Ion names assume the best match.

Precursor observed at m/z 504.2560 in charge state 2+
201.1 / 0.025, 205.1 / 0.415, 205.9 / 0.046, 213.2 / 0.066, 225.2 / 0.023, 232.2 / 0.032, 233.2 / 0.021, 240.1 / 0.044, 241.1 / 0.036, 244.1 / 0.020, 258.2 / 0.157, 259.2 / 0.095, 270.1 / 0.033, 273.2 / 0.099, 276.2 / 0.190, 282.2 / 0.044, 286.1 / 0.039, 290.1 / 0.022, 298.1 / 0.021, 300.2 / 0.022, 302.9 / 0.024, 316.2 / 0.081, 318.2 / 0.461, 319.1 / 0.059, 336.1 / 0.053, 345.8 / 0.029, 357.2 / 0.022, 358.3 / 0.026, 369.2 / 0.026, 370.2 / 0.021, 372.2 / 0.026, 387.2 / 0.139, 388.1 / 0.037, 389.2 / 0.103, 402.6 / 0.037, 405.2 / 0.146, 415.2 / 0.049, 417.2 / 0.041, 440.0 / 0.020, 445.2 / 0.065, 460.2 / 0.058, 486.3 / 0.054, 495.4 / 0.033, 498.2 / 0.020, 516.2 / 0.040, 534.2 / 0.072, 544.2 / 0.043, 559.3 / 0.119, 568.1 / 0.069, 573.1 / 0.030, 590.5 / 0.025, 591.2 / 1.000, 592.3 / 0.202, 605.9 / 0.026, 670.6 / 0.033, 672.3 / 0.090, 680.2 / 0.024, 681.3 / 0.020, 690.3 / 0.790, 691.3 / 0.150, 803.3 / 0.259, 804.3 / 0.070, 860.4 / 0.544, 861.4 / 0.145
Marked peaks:
| m/z | ion |
|---|---|
| 276.2 | y2 +EK |
| 405.2 | y3 +E |
| 534.2 | y4 +E |
| 591.2 | y5 +G |
| 690.3 | y6 +V |
| 803.3 | y7 +L |
| 860.4 | y8 +G |
| 205.1 | b2 +FG |
| 318.2 | b3 +L |
| 417.2 | b4 +V |
| 861.4 | b8 |
| 258.2 | y2-H2O |
| 387.2 | y3-H2O |
| 516.2 | y4-H2O |
| 672.3 | y6-H2O |
| 300.2 | b3-H2O |
| 290.1 | a3 |
| 389.2 | a4 |
| 592.3 | y5 isotope |
| 691.3 | y6 isotope |
| 804.3 | y7 isotope |
Peptide call: FGLVGEEEK - 99%
Molecular formula: C45H70N10O16
Precursor mass error: +0.3 ppm
Explained intensity: 74%
Cleavages seen: 8 of 8
From protein: RNA polymerase sigma-E factor (sigE, P06222)
Species: Bacillus subtilis
Neutral mass: 1006.497 Da

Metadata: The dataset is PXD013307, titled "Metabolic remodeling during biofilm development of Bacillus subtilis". The sample originates from Bacillus subtilis subsp. subtilis NCIB 3610 = ATCC 6051 = DSM 10. Sample conditions: strain: NCIB 3610; material: pellicle biofilm cells; time: 28 h. The digest was prepared with trypsin. The method of fragmentation was HCD. Expect fragment mass errors of up to 0.5 m/z.